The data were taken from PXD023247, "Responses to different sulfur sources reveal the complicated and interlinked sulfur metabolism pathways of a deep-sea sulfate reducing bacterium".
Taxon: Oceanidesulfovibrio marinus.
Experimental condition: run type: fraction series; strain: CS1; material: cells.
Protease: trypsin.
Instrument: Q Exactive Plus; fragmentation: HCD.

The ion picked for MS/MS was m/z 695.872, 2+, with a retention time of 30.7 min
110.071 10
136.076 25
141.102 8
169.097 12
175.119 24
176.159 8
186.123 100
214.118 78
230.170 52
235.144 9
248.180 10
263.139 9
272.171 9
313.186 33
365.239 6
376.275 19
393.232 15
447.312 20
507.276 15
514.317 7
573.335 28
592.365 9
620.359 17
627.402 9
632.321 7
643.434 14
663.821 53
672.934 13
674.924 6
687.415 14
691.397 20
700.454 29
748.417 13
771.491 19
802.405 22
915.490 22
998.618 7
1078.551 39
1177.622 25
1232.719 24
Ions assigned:
m/z 175.119: y1
m/z 573.335: y5
m/z 802.405: y7
m/z 915.490: y8
m/z 1078.551: y9
m/z 1177.622: y10
m/z 214.118: b2
m/z 313.186: b3
m/z 186.123: a2
m/z 235.144: internal VY-CO
m/z 263.139: internal VY
m/z 136.076: Imm-Y
Sequence: NVVYLNDGELVR (99%)
Modified residues: none; Formula: C61H99N17O20; Bonds covered: 6 of 11; From protein: Glutamine--fructose-6-phosphate aminotransferase [isomerizing] (glmS, A0ABX6NHY8); Observed mass: 1389.729 Da; Order taken from the database: N1-V2, N6-D7, G8-V11